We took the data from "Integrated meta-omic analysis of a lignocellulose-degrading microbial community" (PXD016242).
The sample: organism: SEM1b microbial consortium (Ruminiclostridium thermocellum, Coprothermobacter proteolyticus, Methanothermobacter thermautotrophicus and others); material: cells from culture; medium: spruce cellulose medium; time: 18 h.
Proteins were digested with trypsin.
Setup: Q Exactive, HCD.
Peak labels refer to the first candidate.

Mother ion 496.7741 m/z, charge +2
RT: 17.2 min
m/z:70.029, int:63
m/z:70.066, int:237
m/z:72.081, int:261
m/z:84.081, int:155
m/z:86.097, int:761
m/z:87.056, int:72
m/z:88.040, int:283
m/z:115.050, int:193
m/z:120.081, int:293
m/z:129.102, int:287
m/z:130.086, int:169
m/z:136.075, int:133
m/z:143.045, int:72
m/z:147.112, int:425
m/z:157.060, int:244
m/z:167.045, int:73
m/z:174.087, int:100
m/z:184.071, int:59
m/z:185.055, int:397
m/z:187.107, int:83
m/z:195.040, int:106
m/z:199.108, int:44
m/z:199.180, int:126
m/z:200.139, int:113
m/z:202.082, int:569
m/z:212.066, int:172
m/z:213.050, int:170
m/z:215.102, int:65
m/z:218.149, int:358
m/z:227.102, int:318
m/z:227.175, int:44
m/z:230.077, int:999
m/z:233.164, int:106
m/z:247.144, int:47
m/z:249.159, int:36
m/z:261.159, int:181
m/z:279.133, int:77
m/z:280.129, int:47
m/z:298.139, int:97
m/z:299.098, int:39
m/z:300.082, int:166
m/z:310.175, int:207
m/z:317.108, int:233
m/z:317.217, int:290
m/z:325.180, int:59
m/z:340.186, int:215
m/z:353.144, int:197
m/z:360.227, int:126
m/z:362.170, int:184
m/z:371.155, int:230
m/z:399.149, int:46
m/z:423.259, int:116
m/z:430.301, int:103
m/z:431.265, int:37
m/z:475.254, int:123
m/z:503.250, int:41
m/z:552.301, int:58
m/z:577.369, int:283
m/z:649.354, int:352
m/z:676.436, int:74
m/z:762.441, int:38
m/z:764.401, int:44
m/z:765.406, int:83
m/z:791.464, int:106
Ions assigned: 147.11 = y1, 218.15 = y2, 317.22 = y3, 430.30 = y4, 577.37 = y5, 676.44 = y6, 791.46 = y7, 202.08 = b2, 317.11 = b3, 129.10 = y1-H2O, 130.09 = y1-NH3, 200.14 = y2-H2O, 184.07 = b2-H2O, 185.06 = b2-NH3, 299.10 = b3-H2O, 300.08 = b3-NH3, 399.15 = b4-NH3, 174.09 = a2, 187.11 = int DV-CO, 215.10 = int DV, 230.08 = int ND, 233.16 = int FI-CO, 247.14 = int VF, 261.16 = int FI, 360.23 = int VFI, 362.17 = int DVF, 431.27 = int FIVA, 475.25 = int DVFI, 72.08 = imm. V, 84.08 = imm. K-NH3, 86.10 = imm. L/I, 87.06 = imm. N, 88.04 = imm. D, 120.08 = imm. F
Sequence: SNDVFIVAK (prob. 99%)
Molecular formula: C45H73N11O14
Calculated mass: 991.5338 Da
Error: -0.2 ppm
Share of listed intensity explained: 66%
Backbone bonds with an ion: 7 of 8
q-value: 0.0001
Protein match: ABC-type uncharacterized transport system (Cthe_2708, A3DIX8)
Position in protein: 422-430
Protein's organism: Acetivibrio thermocellus
Neutral mass: 991.534 Da
Residues the ladder does not order: S1-N2